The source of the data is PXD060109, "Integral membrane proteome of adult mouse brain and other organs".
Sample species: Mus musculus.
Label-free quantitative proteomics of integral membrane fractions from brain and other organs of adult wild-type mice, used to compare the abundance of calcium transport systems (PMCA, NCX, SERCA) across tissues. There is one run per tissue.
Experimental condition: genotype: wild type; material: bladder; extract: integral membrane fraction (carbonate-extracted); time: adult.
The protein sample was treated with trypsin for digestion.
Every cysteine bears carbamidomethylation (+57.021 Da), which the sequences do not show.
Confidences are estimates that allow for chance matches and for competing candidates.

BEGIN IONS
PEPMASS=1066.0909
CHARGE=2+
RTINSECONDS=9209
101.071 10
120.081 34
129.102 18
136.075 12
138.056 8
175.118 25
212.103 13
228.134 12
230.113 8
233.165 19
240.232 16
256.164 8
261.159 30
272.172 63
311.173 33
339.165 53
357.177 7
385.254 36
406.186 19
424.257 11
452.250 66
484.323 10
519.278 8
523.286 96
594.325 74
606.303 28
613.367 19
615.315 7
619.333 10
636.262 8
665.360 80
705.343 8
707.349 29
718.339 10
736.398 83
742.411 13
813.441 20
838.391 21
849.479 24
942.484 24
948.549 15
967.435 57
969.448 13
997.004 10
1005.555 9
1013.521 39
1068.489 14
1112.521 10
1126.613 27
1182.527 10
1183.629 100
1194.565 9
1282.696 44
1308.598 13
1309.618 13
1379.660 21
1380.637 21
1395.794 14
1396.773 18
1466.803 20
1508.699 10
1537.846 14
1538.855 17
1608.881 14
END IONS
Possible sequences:
1. (-17.03)-QAGVLAAAALVGLAEAEEVLPR (confident, 99%)
Formula: C95H159N25O30; Calculated monoisotopic mass: 2130.1685 Da; Error: -0.6 ppm; Share of listed intensity explained: 68%; Backbone bonds with an ion: 18 of 21; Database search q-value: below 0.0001; Protein: L-threonine aldolase (Tha1, Q6XPS7); Position in protein: 275-296; Species: Mus musculus; Observed mass: 2130.167 Da; Order not fixed by the main ion series: Q1-V4
Peak annotations: y11 = 1183.629; b6 = 523.286; b9 = 736.398; b8 = 665.360; b7 = 594.325; b5 = 452.250; y2 = 272.172; b4 = 339.165; y12 = 1282.696; y9 = 1013.521; y3 = 385.254; a4 = 311.173; y10 = 1126.613; y1 = 175.118; b10 = 849.479; y8 = 942.484; y14 = 1466.803; y7 = 813.441; y5 = 613.367; y15 iso1 = 1538.855; b11 = 948.549; y16 = 1608.881; y15 = 1537.846; y13 = 1395.794; a3 = 212.103; y6 = 742.411; internal AGV = 228.134; a5 = 424.257; imm. Q = 101.071; y4 = 484.323; b12 = 1005.555; internal LAA = 256.164